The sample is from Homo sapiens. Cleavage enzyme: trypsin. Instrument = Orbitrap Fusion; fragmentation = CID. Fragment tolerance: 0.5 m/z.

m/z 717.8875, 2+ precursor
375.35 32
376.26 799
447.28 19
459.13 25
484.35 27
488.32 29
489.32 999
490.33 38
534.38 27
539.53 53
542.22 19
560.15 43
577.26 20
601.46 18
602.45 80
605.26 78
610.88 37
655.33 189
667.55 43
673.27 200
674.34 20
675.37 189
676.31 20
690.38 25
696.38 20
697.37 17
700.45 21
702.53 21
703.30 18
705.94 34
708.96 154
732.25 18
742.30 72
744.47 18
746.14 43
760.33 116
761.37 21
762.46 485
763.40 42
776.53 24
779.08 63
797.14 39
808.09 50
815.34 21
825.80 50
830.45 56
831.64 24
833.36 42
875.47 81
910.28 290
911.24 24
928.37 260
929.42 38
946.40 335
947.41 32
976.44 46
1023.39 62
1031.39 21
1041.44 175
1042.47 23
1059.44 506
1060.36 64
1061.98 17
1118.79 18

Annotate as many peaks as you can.
- 376.26: y1 +K[TMT6plex]
- 489.32: y2 +I
- 675.37: y3 +W
- 762.46: y4 +S
- 875.47: y5 +I
- 610.88: y8++ +DET
- 459.13: b4
- 560.15: b5 +T
- 673.27: b6 +I
- 760.33: b7 +S
- 946.40: b8 +W
- 1059.44: b9 +I
- 542.22: b5-H2O
- 655.33: b6-H2O
- 742.30: b7-H2O
- 928.37: b8-H2O
- 1041.44: b9-H2O
- 708.96: precursor-H2O++
- 490.33: y2 iso1
- 674.34: b6 iso1
- 676.31: y3 iso1
- 761.37: b7 iso1
- 763.40: y4 iso1
- 929.42: b8-H2O iso1
- 947.41: b8 iso1
- 1042.47: b9-H2O iso1
- 1060.36: b9 iso1

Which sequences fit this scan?
DVDETISWIK[TMT6plex]
Certainty: very strong, 99%
Alternatives: nothing close

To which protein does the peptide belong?
Spectrin alpha chain, non-erythrocytic 1 (SPTAN1, Q13813), residues 263 to 272.

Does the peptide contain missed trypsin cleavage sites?
No site was missed.

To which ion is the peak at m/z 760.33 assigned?
The ion b7 gives the peak at m/z 760.33; it corresponds to the first 7 residues (DVDETIS), charge 1+.

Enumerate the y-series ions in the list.
y1, y2, y3, y4, y5 and y8.